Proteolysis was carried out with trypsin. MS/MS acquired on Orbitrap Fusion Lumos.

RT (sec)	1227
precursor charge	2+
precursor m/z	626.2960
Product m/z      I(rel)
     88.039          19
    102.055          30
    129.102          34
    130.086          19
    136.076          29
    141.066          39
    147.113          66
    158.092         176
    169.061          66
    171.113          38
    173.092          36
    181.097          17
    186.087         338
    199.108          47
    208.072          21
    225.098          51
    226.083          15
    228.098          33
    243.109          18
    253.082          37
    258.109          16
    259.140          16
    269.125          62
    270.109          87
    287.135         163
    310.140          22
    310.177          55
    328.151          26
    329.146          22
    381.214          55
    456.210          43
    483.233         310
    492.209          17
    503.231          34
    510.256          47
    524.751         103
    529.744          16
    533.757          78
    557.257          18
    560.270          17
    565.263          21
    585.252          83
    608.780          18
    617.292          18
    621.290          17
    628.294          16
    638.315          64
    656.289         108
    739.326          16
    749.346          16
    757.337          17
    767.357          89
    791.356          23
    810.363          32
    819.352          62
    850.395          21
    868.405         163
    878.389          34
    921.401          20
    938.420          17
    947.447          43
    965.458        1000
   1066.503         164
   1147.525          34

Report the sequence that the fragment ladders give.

The precursor ion (m/z 626.2960, charge 2+) has a neutral mass of 1250.577 Da.

The y series goes from the C-terminus, and its starting value is water plus a proton (19.018):
y1 147.113: +128.095 = K
y2 310.177: +163.064 = Y
y3 381.214: +71.037 = A
y4 510.256: +129.042 = E
y5 638.315: +128.059 = Q
y6 767.357: +129.042 = E
y7 868.405: +101.048 = T
y8 965.458: +97.053 = P
y9 1066.503: +101.045 = T
The gap from the last y ion to the whole peptide (MH+) is 185.08, which corresponds to a gap that could be A + N, or G + Q

b ions in order from the N-terminus, measured from a proton (1.007):
b2 186.087: +185.080 = a gap that could be A + N, or G + Q
b3 287.135: +101.048 = T

From these steps alone: <gap 185.080>TPTEQEAYK.

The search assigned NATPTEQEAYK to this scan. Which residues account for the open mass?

185.080: NA, 185.080 by calculation
Whole peptide: calculated 1250.578 Da, measured 1250.577.

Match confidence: confident, 99%
Ion assignments: immonium E 102.055, y1-H2O 129.102, y1-NH3 130.086, immonium Y 136.076, y1 147.113, a2 158.092, b2-NH3 169.061, int(TP-CO) 171.113, int(AT) 173.092, int(TP-H2O) 181.097, b2 186.087, int(TP) 199.108, int(EQ) 258.109, a3 259.140, b3-H2O 269.125, b3-NH3 270.109, b3 287.135, int(PTE-H2O) 310.140, y2 310.177, int(PTE) 328.151, int(QEA) 329.146, y3 381.214, int(PTEQ) 456.210, y8(2+) 483.233, int(QEAY) 492.209, y4 510.256, y9-H2O(2+) 524.751, y9(2+) 533.757, y10-H2O(2+) 560.270, int(PTEQE) 585.252, parent-H2O(2+) 617.292, y5-NH3 621.290, y5 638.315, int(PTEQEA) 656.289, y6-H2O 749.346, y6 767.357, y7-H2O 850.395, y7 868.405, y8-H2O 947.447, y8 965.458, y9 1066.503